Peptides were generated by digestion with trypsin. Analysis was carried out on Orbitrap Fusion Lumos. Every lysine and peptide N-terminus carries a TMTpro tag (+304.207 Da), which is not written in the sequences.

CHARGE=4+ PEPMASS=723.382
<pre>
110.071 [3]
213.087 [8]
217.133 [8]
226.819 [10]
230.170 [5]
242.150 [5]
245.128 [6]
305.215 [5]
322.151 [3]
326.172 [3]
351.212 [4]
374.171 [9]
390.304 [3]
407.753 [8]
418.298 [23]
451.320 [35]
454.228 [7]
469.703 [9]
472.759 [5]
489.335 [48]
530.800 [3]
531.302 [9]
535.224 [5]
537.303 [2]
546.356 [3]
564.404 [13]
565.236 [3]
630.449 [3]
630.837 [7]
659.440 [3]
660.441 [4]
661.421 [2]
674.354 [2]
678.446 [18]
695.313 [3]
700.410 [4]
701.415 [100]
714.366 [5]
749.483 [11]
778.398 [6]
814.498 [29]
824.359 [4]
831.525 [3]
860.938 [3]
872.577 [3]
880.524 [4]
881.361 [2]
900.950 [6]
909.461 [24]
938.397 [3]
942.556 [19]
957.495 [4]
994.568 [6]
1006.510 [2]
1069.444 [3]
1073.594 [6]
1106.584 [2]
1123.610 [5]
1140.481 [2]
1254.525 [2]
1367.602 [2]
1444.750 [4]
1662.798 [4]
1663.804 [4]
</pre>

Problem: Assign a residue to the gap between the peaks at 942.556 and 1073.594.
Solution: Delta = 131.038; match: methionine (M) (residue mass 131.040).

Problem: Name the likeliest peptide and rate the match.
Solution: IAPDLQMPFEPSHENMANLK (99%)

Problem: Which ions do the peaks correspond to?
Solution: b4 701.415, b2 489.335, y1 451.320, b5 814.498, y13^2 909.461, b1 418.298, b6 942.556, y3 678.446, y2 564.404, y4 749.483, int. PFE 374.171, int. PF-28 217.133, int. PD 213.087, y8^2 630.837, int. PDLQ 454.228, int. PF 245.128, y6 994.568, y11-18^2 778.398, y13-17^2 900.950, b7 1073.594, y7 1123.610, y10-17^2 714.366, cleaved tag 305.215, int. LQ 242.150, y10 1444.750, y5 880.524, y12^2 860.938, int. PSHEN 565.236, int. PDL 326.172, a1 390.304, H immonium 110.071, int. PFEPSH 695.313, int. PSH 322.151, y9^2 674.354, y3-17 661.421, y7-17 1106.584

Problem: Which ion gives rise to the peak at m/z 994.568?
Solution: m/z 994.568 is due to y6, that is, the last 6 residues (NMANLK), charge 1+.

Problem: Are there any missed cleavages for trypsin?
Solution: No, none.

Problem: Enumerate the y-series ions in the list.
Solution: y1, y2, y3, y4, y5, y6, y7, y8, y9, y10, y12 and y13.